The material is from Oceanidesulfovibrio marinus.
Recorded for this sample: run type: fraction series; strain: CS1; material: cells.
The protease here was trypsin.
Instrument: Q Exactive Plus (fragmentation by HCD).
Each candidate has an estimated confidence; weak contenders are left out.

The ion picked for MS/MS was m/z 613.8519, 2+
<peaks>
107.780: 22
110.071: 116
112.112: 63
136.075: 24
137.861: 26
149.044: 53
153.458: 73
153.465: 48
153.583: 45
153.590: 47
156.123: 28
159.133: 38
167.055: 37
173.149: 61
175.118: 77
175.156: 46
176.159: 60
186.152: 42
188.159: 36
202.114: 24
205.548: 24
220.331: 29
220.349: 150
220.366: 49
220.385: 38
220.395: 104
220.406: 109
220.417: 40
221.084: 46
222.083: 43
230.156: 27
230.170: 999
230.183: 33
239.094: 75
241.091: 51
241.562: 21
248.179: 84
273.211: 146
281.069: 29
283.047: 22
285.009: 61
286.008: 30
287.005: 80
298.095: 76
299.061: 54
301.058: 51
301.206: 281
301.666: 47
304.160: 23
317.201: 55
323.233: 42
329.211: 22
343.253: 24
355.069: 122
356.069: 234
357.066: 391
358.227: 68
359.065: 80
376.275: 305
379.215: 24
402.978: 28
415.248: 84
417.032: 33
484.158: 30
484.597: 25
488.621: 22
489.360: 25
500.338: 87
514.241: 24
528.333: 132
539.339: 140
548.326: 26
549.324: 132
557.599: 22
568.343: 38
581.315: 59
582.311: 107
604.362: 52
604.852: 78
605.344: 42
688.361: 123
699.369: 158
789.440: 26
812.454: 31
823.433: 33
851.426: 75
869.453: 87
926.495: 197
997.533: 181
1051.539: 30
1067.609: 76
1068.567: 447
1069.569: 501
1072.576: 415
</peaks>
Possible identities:
1. [TMT6plex]-AGGLC[Carbamidomethyl]YK[TMT6plex] | near certain, 99%
PTMs: a TMT 6/10/11-plex tag on the N-terminus, carbamidomethylation on C5 and a TMT 6/10/11-plex tag on K7; Elemental formula: C49[13C]8H93N11[15N]2O14S; Monoisotopic mass: 1225.6895 Da; Mass error: -0.2 ppm; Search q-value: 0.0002; From protein: Altronate hydrolase (DQK91_19190, A0A6P1ZDA7); Measured neutral mass: 1225.689 Da; Stretches of unproven order: none
Ions assigned: 136.075 imm. Y; 230.170 tag ion; 273.211 a1; 301.206 b1; 358.227 b2; 376.275 y1; 415.248 b3; 500.338 a4; 528.333 b4; 539.339 y2; 604.852 prec-H2O^2; 605.344 prec-NH3^2; 688.361 b5; 699.369 y3; 812.454 y4; 823.433 a6; 851.426 b6; 926.495 y6